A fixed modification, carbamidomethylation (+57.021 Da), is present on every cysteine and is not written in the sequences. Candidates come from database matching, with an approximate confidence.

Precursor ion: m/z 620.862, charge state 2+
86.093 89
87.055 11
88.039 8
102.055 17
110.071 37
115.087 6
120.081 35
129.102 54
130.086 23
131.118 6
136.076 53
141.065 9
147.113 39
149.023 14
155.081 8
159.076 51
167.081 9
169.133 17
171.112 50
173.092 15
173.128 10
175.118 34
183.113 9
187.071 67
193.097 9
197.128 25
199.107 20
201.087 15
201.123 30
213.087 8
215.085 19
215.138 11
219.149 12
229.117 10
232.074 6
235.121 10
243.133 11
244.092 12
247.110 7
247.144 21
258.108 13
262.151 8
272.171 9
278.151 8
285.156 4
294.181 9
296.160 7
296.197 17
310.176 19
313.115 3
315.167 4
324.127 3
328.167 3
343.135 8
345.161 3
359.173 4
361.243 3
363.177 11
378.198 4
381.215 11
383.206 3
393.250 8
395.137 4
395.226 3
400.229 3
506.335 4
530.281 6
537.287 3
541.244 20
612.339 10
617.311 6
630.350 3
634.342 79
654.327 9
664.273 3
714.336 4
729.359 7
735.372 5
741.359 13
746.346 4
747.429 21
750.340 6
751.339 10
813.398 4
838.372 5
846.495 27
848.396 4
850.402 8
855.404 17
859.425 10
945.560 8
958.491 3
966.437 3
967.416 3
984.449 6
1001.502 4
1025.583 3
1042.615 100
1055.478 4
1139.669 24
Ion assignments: y1 at 175.118, y2 at 272.171, y3 at 400.229, y4 at 537.287, y5 at 634.342, y6 at 747.429, y7 at 846.495, y8 at 945.560, y9 at 1042.615, y10 at 1139.669, b2 at 199.107, b3 at 296.160, b4 at 395.226, y3-NH3 at 383.206, y5-NH3 at 617.311, y9-NH3 at 1025.583, b3-H2O at 278.151, a2 at 171.112, PPV internal at 294.181, PVV internal at 296.197, PHQ internal at 363.177, PPVV internal at 393.250, PPVVI internal at 506.335, imm H at 110.071
Best candidate: TPPVVIPHQPR, firm
Formula: C57H93N17O14 | Calculated mass: 1239.7088 Da | Bond coverage: 10 of 10 | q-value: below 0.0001 | Observed mass: 1239.709 Da | Order not fixed by the main ion series: none
Probable second peptide in the scan: DAAENSLCAYK (2+), giving y1 at 147.113, b2 at 187.071, b3 at 258.108, y2 at 310.176, y3 at 381.215, y4 at 541.244, y5 at 654.327, y6 at 741.359, y7 at 855.404, y8 at 984.449, y9 at 1055.478

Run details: Sample: Schistosoma mansoni. Sample conditions: material: male head; time: adult, 45 days after mouse infection; sex: male. The enzyme used for digestion was trypsin.